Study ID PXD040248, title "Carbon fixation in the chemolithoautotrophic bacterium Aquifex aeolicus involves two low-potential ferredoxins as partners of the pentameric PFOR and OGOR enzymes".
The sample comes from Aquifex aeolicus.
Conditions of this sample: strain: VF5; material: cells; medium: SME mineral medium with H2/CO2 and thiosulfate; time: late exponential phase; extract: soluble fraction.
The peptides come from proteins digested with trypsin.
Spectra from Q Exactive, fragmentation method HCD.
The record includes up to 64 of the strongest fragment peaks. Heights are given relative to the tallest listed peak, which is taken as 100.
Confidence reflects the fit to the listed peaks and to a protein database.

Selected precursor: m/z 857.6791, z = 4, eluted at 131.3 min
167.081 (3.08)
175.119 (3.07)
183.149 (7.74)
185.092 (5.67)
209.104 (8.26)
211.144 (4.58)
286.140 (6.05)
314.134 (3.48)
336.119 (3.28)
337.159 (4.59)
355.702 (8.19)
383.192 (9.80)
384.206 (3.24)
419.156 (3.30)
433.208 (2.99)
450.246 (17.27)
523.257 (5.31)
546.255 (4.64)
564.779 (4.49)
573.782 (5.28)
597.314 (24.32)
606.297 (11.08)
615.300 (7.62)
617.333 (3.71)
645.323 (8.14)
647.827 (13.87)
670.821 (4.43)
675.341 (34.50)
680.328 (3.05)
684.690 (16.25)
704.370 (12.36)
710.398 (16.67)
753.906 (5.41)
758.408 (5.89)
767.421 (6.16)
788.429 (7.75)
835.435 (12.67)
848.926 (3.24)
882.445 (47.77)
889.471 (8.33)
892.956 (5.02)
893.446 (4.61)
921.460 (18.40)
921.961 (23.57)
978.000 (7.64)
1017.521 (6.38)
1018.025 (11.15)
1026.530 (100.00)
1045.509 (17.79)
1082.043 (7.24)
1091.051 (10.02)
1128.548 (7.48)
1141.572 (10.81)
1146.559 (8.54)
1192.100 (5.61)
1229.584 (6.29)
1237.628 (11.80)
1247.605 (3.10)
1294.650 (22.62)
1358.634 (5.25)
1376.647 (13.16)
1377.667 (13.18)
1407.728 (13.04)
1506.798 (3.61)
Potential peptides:
1. HAGAIFLGDYTTEPLGDYVLGPNHTLPTGGSTR | 0.99
Modified residues: none
Precursor mass error: +0.8 ppm
Matched intensity: 90%
From protein: Histidinol dehydrogenase (hisD, O66976)
Location: 341-373
Species: Aquifex aeolicus
Precursor neutral mass: 3426.687 Da
Order taken from the database: H1-A2, G3-A4, P22-N23, P27-T32
Identified fragments: 175.119 -> y1, 183.149 -> internal PL-28, 209.104 -> b2, 211.144 -> internal PL, 286.140 -> internal LGD, 336.119 -> internal GDY, 337.159 -> b4, 355.702 -> b7^2+, 383.192 -> internal PLGD, 433.208 -> internal FLGD, 450.246 -> b5, 523.257 -> b10^2+, 546.255 -> internal PLGDY, 564.779 -> b11-18^2+, 573.782 -> b11^2+, 597.314 -> b6, 615.300 -> b12-18^2+, 645.323 -> internal PLGDYV, 647.827 -> y13^2+, 675.341 -> y7, 684.690 -> y20^3+, 704.370 -> y14^2+, 710.398 -> b7, 753.906 -> y15^2+, 767.421 -> b8, 788.429 -> y8, 835.435 -> y16^2+, 882.445 -> b9, 889.471 -> y9, 892.956 -> y17^2+, 921.460 -> y18^2+, 921.961 -> y18^2+ 13C, 978.000 -> y19^2+, 1017.521 -> y20-18^2+, 1018.025 -> y20-17^2+, 1026.530 -> y10, 1045.509 -> b10, 1082.043 -> y21-18^2+, 1091.051 -> y21^2+, 1128.548 -> b11-18, 1141.572 -> y22^2+, 1146.559 -> b11, 1192.100 -> y23^2+, 1229.584 -> b12-18, 1237.628 -> y12, 1247.605 -> b12, 1294.650 -> y13, 1358.634 -> b13-18, 1376.647 -> b13, 1407.728 -> y14, 1506.798 -> y15